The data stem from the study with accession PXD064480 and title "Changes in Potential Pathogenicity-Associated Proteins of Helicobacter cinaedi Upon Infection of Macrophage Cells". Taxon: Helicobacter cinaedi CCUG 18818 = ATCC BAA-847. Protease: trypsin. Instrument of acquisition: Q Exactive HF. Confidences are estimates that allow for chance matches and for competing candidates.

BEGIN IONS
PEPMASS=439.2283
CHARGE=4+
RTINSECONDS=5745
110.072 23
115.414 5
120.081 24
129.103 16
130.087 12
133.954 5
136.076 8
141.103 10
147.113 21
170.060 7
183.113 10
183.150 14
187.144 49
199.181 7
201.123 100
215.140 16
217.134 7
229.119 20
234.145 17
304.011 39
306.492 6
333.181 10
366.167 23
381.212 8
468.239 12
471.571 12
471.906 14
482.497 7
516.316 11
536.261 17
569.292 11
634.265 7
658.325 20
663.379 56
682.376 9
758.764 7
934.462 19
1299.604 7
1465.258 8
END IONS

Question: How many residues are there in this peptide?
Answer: Its length is 15 residues.

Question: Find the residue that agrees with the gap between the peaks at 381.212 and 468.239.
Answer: Peak-to-peak difference 87.027; matches serine (S), residue mass 87.032.

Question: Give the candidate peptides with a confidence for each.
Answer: DLLPPFHHDLTSFSK
Reliability: 99%

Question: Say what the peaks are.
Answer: 201.123 (a(2)); 187.144 (internal LT-CO); 120.081 (F immonium); 110.072 (H immonium); 147.113 (y(1)); 658.325 (y(11) 2+); 229.119 (b(2)); 934.462 (y(8)); 536.261 (y(9) 2+); 234.145 (y(2)); 129.103 (y(1)-H2O); 215.140 (internal LT); 471.906 (y(12) 3+ isotope); 468.239 (y(4)); 471.571 (y(12) 3+); 130.087 (y(1)-NH3); 569.292 (y(5)); 333.181 (y(6)-NH3 2+); 682.376 (y(6)); 381.212 (y(3))

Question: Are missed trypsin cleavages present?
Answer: The peptide contains none.

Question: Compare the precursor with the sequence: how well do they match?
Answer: The m/z calculates to 439.2282, so the error is +0.3 ppm.

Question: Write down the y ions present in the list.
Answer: y1, y2, y3, y4, y5, y6, y8, y9, y11 and y12.

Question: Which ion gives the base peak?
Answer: The annotation at m/z 201.123 is a(2), which stands for the first 2 residues (DL), charge 1+, minus CO.